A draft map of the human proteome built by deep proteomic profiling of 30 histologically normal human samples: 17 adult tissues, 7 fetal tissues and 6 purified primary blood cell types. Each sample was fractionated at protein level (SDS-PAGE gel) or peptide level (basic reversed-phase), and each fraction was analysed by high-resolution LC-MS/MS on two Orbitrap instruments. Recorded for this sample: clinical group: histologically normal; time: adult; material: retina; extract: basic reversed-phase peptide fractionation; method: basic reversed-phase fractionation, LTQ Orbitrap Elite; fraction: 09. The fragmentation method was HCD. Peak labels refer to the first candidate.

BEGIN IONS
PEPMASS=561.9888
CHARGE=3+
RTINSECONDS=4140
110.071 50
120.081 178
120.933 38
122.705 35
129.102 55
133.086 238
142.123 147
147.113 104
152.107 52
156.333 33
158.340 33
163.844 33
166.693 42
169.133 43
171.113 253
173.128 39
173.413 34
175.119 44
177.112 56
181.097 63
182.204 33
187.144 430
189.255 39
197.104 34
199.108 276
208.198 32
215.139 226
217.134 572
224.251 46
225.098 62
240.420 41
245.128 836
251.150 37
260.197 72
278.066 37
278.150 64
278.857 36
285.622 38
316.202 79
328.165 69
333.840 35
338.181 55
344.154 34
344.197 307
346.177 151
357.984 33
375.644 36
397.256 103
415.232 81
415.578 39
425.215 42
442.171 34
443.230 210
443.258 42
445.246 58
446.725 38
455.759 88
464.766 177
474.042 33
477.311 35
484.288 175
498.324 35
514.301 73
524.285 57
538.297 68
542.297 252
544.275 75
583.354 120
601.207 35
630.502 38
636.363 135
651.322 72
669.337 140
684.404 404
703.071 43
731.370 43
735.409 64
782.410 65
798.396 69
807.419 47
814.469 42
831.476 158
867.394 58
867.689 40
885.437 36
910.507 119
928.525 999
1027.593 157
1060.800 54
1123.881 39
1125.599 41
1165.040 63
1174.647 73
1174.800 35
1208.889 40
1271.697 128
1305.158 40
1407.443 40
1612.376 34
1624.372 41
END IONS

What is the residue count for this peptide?
15 residues long.

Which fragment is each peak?
147.11 y(1) +K, 260.20 y(2) +L, 397.26 y(3) +H, 484.29 y(4) +S, 583.35 y(5) +V, 684.40 y(6) +T, 831.48 y(7) +F, 928.53 y(8) +P, 464.77 y(8)++, 1027.59 y(9) +V, 514.30 y(9)++, 636.36 y(11)++ +PF, 735.41 y(13)++ +PT, 215.14 b(2) +IT, 129.10 y(1)-H2O, 910.51 y(8)-H2O, 455.76 y(8)-H2O++, 187.14 a(2), 328.17 internal-TPF-H2O, 338.18 internal-SHL, 344.20 internal-PFV, 346.18 internal-TPF, 425.22 internal-TVSH, 443.23 internal-PTPF, 445.25 internal-TPFV, 542.30 internal-PTPFV, 669.34 internal-PFTVSH, 110.07 imm H, 120.08 imm F

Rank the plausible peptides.
ITPTPFVPFTVSHLK
P(correct): 99%

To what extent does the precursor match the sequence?
The computed m/z is 561.9871; the error is therefore +3.0 ppm.

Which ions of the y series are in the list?
y1, y2, y3, y4, y5, y6, y7, y8, y9, y11 and y13.